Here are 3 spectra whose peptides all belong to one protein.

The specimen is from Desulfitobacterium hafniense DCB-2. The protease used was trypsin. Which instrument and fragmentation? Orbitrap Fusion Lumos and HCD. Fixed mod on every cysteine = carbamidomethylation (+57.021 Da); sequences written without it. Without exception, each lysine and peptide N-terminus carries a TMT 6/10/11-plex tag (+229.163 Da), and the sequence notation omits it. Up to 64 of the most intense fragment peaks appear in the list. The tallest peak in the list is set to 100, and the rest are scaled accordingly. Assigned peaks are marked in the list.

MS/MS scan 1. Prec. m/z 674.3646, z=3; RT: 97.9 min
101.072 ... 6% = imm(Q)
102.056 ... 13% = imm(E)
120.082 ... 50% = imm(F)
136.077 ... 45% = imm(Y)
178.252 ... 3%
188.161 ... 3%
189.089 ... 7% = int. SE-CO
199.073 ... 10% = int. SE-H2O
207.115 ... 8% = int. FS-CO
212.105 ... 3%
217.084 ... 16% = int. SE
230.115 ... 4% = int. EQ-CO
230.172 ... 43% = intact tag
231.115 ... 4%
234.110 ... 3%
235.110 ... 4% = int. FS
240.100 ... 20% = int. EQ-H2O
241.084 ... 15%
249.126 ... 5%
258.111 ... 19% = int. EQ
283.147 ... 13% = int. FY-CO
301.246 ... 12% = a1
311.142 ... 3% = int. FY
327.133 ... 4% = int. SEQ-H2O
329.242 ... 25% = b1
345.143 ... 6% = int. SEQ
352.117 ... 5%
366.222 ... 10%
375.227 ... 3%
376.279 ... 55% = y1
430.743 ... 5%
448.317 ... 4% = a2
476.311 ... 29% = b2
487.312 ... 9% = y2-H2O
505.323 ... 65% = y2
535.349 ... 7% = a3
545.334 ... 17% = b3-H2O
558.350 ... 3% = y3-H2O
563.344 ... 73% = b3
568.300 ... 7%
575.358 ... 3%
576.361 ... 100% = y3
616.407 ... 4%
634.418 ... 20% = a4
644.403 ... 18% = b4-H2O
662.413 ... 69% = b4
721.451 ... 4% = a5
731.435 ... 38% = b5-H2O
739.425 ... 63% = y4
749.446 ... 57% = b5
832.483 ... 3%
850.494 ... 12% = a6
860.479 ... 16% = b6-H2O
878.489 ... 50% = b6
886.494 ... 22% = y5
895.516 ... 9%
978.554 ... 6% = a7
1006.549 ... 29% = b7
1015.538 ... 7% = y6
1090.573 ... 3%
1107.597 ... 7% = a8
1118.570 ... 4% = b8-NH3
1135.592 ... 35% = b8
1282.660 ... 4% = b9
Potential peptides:
* VFSVSEQEFYAEK | 99%

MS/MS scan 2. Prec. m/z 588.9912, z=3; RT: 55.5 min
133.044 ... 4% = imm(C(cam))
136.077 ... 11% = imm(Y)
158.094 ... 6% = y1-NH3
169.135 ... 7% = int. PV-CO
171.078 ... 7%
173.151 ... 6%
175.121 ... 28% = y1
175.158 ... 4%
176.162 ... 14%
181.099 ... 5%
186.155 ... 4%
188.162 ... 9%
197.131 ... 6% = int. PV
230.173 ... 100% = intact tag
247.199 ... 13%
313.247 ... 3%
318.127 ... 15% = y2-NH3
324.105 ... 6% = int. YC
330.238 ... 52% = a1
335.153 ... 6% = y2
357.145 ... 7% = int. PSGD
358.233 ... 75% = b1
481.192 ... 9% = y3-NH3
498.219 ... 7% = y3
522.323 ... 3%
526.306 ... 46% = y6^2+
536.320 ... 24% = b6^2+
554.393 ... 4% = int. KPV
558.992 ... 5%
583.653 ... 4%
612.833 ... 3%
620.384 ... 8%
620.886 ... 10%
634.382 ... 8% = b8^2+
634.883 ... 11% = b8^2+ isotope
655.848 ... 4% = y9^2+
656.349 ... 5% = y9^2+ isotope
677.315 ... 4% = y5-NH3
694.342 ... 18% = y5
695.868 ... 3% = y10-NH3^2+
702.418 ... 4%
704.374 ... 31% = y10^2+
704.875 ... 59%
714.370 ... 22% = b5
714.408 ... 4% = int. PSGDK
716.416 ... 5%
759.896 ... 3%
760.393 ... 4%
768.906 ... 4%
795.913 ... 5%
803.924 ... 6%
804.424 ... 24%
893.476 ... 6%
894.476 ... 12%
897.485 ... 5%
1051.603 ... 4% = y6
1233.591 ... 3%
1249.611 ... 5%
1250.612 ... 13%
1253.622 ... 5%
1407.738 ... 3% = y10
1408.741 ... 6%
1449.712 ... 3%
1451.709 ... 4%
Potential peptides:
* QPSGDKPVYCR | 99%

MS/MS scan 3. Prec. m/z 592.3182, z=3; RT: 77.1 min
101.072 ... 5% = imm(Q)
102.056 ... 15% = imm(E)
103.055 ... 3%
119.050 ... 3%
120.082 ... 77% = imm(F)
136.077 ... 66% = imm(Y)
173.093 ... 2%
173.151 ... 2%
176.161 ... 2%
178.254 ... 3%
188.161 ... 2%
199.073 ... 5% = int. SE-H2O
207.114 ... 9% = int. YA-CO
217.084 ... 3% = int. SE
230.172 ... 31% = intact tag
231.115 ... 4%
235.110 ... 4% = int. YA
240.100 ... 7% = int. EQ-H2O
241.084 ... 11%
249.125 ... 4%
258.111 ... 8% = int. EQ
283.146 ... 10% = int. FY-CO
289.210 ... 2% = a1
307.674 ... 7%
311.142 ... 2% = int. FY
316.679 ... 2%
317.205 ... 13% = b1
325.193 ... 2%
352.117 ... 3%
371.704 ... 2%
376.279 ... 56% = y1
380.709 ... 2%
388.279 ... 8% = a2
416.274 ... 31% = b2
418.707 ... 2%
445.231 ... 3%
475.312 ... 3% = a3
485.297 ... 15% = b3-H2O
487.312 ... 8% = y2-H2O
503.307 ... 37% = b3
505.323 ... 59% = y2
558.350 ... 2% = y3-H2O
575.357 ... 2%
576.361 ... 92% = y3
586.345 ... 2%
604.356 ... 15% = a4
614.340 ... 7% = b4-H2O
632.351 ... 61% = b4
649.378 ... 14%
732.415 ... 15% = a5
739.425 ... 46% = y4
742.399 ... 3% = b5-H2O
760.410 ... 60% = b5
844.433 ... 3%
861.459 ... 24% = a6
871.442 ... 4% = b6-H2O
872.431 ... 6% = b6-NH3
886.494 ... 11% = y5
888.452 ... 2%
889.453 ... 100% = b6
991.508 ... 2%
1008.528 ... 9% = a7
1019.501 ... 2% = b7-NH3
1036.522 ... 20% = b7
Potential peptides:
* SVSEQEFYAEK | 99%

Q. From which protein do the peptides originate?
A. Uncharacterized protein (Dhaf_0281, B8G0T0).

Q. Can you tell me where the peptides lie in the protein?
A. VFSVSEQEFYAEK (17-29), SVSEQEFYAEK (19-29), QPSGDKPVYCR (80-90).

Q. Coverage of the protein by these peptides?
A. Of the 99 residues in the protein, the peptides cover 24, or 24%.